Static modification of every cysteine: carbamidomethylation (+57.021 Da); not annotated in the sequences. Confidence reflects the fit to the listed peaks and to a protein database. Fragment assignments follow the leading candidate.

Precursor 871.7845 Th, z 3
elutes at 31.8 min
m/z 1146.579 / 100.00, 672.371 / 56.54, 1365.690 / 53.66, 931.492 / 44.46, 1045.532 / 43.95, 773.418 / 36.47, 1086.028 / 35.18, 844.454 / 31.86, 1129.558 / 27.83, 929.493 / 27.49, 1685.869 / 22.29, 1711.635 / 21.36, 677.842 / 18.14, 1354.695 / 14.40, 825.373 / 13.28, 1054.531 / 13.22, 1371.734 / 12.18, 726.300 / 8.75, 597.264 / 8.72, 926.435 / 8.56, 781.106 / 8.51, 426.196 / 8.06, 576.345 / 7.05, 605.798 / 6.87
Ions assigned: y(6)+ (672.371); b(12)++ (677.842); y(7)+ (773.418); y(8)+ (844.454); b(8)+ (929.493); y(9)+ (931.492); y(10)+ (1045.532); y(11)-NH3+ (1129.558); y(11)+ (1146.579); b(12)+ (1354.695)
Top candidate: WNSNSIKVPEAQITNSATPTTTPR, very likely
Mods: none
Precursor mass error: +4.7 ppm
Explained intensity: 64%
Observed mass: 2612.332 Da
Residues the ladder does not order: W1-V8, P9-Q12, P19-R24

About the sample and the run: The analysed material came from Arabidopsis thaliana. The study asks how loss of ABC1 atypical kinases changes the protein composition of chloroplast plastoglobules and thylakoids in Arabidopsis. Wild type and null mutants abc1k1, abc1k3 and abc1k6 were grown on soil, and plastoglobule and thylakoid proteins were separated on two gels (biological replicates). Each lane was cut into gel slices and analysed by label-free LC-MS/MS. Thylakoids pelleted from leaf homogenate; plastoglobules released by sonication and floated on sucrose, lyophilized; SDS-PAGE, lanes cut into 7 or 9 slices, in-gel trypsin digestion; label-free nano-LC-MS/MS on Q Exactive. Sample conditions: strain: Col-0; time: 2.5 weeks growth; medium: soil, 16 hour photoperiod. The protease used was trypsin. Instrument = Q Exactive.